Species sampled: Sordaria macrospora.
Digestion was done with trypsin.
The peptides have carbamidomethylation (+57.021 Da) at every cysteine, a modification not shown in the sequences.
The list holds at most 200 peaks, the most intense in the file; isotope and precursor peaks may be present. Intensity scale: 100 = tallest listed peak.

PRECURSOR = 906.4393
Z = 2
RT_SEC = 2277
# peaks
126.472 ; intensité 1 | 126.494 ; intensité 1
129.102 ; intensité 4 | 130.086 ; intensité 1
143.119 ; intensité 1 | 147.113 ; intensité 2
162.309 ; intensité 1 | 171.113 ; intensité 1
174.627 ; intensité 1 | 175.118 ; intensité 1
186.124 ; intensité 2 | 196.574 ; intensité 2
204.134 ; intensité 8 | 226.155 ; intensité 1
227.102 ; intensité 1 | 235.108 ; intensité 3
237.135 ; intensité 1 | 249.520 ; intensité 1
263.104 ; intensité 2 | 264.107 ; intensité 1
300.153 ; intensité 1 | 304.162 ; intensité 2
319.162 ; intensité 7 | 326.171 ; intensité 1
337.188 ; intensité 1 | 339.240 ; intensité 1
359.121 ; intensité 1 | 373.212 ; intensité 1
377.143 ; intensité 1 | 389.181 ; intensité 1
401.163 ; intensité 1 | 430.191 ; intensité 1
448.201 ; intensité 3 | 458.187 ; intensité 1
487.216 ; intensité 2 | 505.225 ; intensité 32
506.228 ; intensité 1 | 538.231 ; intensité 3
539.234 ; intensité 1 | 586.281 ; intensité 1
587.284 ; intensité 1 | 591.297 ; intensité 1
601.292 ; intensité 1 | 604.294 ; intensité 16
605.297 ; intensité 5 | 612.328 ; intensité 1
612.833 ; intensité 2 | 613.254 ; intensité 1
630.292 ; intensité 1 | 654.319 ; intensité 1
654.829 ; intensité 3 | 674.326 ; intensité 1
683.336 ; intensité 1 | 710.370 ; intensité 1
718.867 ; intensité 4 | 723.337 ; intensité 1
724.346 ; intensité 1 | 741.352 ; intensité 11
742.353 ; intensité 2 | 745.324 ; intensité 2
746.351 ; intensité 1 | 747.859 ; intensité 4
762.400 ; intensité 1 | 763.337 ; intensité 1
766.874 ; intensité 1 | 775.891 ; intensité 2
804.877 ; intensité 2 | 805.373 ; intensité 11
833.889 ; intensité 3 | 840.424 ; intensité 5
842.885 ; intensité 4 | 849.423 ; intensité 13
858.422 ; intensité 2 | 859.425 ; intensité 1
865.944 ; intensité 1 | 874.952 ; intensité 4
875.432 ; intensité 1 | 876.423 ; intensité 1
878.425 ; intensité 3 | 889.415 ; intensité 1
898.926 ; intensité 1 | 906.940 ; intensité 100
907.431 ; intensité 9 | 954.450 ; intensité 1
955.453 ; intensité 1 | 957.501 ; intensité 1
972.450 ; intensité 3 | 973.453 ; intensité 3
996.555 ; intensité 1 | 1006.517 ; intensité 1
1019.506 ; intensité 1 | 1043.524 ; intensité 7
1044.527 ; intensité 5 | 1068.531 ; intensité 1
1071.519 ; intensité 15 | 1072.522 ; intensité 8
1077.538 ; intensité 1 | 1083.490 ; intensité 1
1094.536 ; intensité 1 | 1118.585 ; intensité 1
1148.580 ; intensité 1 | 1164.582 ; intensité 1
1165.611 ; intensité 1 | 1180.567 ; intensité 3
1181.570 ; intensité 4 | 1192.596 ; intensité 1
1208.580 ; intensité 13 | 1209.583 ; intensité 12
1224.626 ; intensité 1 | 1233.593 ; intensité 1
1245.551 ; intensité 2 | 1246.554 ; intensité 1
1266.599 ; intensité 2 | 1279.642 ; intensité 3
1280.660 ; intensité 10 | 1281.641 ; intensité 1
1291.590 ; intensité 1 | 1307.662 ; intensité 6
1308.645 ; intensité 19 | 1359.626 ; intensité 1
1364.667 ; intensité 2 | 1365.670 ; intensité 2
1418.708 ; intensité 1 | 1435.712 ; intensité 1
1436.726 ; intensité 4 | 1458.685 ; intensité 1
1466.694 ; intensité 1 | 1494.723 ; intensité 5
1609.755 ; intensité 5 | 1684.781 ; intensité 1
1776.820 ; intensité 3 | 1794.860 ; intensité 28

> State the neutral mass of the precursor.
In daltons, 1810.864, from (m/z − 1.00728) × 2.

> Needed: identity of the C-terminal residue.
Lysine [K].

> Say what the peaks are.
y1 +K = 147.113, y2 +G = 204.134, y3 +D = 319.162, y4 +E = 448.201, y5 +G = 505.225, y6 +V = 604.294, y7 +H = 741.352, y8 +V = 840.424, y9 +N = 954.450, y11++ +RL = 612.328, y13 +PD = 1435.712, b2 +DF = 263.104, b3 +N = 377.143, b6 +PDR = 745.324, b7 +L = 858.422, b8 +N = 972.450, b9 +V = 1071.519, b10 +H = 1208.580, b11 +V = 1307.662, b11++ = 654.319, b12 +G = 1364.667, b14++ +ED = 804.877, y1-H2O = 129.102, y1-NH3 = 130.086, y2-H2O = 186.124, y4-H2O = 430.191, y5-H2O = 487.216, y6-H2O = 586.281, y7-H2O = 723.337, y13-NH3 = 1418.708, y14-NH3++ = 766.874, b12-NH3++ = 674.326, a2 = 235.108, a9 = 1043.524, int(VH) = 237.135, int(GEDG) = 359.121, b2 isotope = 264.107, y5 isotope = 506.228, y6-H2O isotope = 587.284, y6 isotope = 605.297, y7-H2O isotope = 724.346, y7 isotope = 742.353, b7 isotope = 859.425, y9 isotope = 955.453, b8 isotope = 973.453, a9 isotope = 1044.527, b9 isotope = 1072.522, b10 isotope = 1209.583, b12 isotope = 1365.670

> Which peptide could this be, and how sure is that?
DFNPDRLNVHVGEDGK (very strong)